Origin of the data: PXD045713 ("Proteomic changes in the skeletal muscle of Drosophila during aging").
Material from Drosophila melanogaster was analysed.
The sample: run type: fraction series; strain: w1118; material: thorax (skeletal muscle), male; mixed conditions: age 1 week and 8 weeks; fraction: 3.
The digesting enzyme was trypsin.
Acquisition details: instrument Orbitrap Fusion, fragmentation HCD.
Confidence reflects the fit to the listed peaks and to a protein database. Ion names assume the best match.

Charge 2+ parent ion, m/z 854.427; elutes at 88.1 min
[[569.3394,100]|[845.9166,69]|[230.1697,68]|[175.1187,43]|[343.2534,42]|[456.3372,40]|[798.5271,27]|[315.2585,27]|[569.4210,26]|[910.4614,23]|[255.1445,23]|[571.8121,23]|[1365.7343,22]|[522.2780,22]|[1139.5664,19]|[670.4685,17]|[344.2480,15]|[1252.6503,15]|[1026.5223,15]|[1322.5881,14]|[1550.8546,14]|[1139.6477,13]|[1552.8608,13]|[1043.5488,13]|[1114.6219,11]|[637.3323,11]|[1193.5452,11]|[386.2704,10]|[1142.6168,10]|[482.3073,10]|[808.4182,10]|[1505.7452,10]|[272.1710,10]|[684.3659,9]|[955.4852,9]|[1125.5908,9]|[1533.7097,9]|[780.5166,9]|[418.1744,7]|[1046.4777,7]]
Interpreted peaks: y1 +R at 175.1187, y8 at 1046.4777, y9 +F at 1193.5452, y10 +E at 1322.5881, b1 +(+229.16)-R at 386.2704, b6 at 1043.5488, b6^2+ at 522.2780, b7 +V at 1142.6168, b7^2+ at 571.8121, b8^2+ +M at 637.3323, y3-17 at 418.1744, b4-17 at 808.4182, b5-17 at 955.4852, b6-17 at 1026.5223, b7-17 at 1125.5908, a7 at 1114.6219, parent-17^2+ at 845.9166, intact tag at 230.1697
Putative peptide: (+229.16)-REFYFAVMMER
P(correct): 0.99
Competing matches: -
Modified residues: a TMT 6/10/11-plex tag on the N-terminus
Theoretical neutral mass: 1706.8476 Da
Explained intensity: 42%
Measured neutral mass: 1706.839 Da
Order not shown by the fragments: Y4-A6, M9-E10